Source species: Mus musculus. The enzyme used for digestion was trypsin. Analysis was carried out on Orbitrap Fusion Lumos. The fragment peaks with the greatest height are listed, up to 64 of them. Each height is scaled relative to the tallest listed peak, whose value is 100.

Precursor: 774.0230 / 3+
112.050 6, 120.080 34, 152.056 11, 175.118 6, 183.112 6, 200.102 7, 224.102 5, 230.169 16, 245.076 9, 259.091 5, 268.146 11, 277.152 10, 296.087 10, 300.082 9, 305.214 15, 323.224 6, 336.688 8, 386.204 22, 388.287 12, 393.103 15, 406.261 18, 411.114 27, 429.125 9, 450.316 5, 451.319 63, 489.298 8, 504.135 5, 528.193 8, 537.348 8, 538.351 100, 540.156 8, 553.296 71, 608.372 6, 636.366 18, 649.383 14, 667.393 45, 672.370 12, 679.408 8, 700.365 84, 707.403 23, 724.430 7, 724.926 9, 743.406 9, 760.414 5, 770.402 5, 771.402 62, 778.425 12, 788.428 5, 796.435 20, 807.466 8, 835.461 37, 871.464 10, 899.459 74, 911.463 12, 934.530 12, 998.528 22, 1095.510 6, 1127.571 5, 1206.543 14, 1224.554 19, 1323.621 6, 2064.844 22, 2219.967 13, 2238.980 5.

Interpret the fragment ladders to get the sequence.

With a charge of 3+, the precursor at m/z 774.0230 amounts to 2319.047 Da as a neutral molecule.

y ladder, starting at 19.018 for water plus a proton, read from the C-terminus:
y1 451.319: +432.301 = K(+304.21)
y2 538.351: +87.032 = S
y3 667.393: +129.042 = E
y4 796.435: +129.042 = E
y5 911.463: +115.028 = D
Remainder from the last y ion to MH+: 1408.59 = a gap of unknown composition

The b series goes from the N-terminus, and its starting value is a proton (1.007):
b1 406.261: +405.254 = T with the terminal +304.21
b2 553.296: +147.035 = M(+15.99)
b3 700.365: +147.069 = F
b4 771.402: +71.037 = A
b5 899.459: +128.057 = Q
b6 998.528: +99.069 = V
b7 1127.571: +129.043 = E

Given the precursor mass, the b ion at 1127.571 and the y ion at 911.463 break bonds that are 282.03 apart: a gap of unknown composition

Partial sequence: (+304.21)-TM(+15.99)FAQVE[282.03 Da]DEESK(+304.21).

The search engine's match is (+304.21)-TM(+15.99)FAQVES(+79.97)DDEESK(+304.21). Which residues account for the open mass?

The gap of 282.03 is S(+79.97)D, calculated 282.025.
Its calculated mass is 2319.047 Da, and the precursor gives 2319.047.

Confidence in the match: high, 99%
Fragment matches:
538.351 → y(2)
700.365 → b(3)
899.459 → b(5)
553.296 → b(2)
451.319 → y(1)
771.402 → b(4)
667.393 → y(3)
835.461 → b(5)-CH4SO
120.080 → immonium F
707.403 → b(4)-CH4SO
998.528 → b(6)
796.435 → y(4)
1224.554 → y(8)-H3PO4
636.366 → b(3)-CH4SO
406.261 → b(1)
305.214 → tag ion
649.383 → y(3)-H2O
778.425 → y(4)-H2O
672.370 → a(3)
934.530 → b(6)-CH4SO
911.463 → y(5)
871.464 → a(5)
245.076 → internal DE
743.406 → a(4)
489.298 → b(2)-CH4SO
200.102 → internal AQ
1095.510 → y(7)-H3PO4
1323.621 → y(9)-H3PO4
1127.571 → b(7)
259.091 → internal EE